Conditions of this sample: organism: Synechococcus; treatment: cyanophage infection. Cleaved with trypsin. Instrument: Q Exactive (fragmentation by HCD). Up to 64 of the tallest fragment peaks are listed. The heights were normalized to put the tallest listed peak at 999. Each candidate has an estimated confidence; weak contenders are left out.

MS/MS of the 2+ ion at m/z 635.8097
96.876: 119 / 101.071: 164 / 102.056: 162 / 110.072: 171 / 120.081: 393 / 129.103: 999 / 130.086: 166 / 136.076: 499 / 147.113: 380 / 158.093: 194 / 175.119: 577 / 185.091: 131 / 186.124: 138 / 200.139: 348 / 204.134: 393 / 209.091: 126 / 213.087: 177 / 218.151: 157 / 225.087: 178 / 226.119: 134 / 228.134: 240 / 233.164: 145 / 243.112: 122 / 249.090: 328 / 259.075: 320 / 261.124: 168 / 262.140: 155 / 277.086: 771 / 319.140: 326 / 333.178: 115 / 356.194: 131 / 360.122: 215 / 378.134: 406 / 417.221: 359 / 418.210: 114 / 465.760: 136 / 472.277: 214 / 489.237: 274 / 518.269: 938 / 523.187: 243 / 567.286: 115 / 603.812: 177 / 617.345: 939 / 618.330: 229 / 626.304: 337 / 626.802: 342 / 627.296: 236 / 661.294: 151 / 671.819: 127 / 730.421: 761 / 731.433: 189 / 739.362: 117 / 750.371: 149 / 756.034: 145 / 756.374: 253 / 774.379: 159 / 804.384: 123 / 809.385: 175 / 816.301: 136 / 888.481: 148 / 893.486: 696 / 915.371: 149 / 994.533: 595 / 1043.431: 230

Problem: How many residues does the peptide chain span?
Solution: 11 residues in total.

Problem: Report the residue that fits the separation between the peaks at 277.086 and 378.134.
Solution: The gap is 101.048, which matches threonine (T), residue mass 101.048.

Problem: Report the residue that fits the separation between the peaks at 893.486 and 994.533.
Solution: The difference is 101.047, which corresponds to threonine (T), residue mass 101.048.

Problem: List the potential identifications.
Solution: M[Oxidation]ETYLVTGANR
Certainty: very high
Not ruled out: none

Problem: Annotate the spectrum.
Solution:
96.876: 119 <unknown> / 101.071: 164 <unknown> / 102.056: 162 <imm E> / 110.072: 171 <unknown> / 120.081: 393 <unknown> / 129.103: 999 <unknown> / 130.086: 166 <unknown> / 136.076: 499 <imm Y> / 147.113: 380 <unknown> / 158.093: 194 <y1-NH3> / 175.119: 577 <y1> / 185.091: 131 <unknown> / 186.124: 138 <unknown> / 200.139: 348 <unknown> / 204.134: 393 <unknown> / 209.091: 126 <unknown> / 213.087: 177 <b2-CH4SO> / 218.151: 157 <unknown> / 225.087: 178 <unknown> / 226.119: 134 <unknown> / 228.134: 240 <unknown> / 233.164: 145 <unknown> / 243.112: 122 <unknown> / 249.090: 328 <a2> / 259.075: 320 <b2-H2O> / 261.124: 168 <unknown> / 262.140: 155 <unknown> / 277.086: 771 <b2> / 319.140: 326 <unknown> / 333.178: 115 <unknown> / 356.194: 131 <unknown> / 360.122: 215 <b3-H2O> / 378.134: 406 <b3> / 417.221: 359 <y4> / 418.210: 114 <unknown> / 465.760: 136 <unknown> / 472.277: 214 <unknown> / 489.237: 274 <unknown> / 518.269: 938 <y5> / 523.187: 243 <b4-H2O> / 567.286: 115 <unknown> / 603.812: 177 <p-CH4SO++> / 617.345: 939 <unknown> / 618.330: 229 <unknown> / 626.304: 337 <unknown> / 626.802: 342 <p-H2O++> / 627.296: 236 <p-NH3++> / 661.294: 151 <unknown> / 671.819: 127 <unknown> / 730.421: 761 <y7> / 731.433: 189 <unknown> / 739.362: 117 <unknown> / 750.371: 149 <unknown> / 756.034: 145 <unknown> / 756.374: 253 <unknown> / 774.379: 159 <unknown> / 804.384: 123 <unknown> / 809.385: 175 <unknown> / 816.301: 136 <unknown> / 888.481: 148 <unknown> / 893.486: 696 <y8> / 915.371: 149 <unknown> / 994.533: 595 <y9> / 1043.431: 230 <unknown>

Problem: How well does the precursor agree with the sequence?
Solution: A theoretical m/z of 635.8084 puts the error at +2.0 ppm.

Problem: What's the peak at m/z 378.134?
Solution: Identity of m/z 378.134: b3 - the first 3 residues (MET), charge 1+.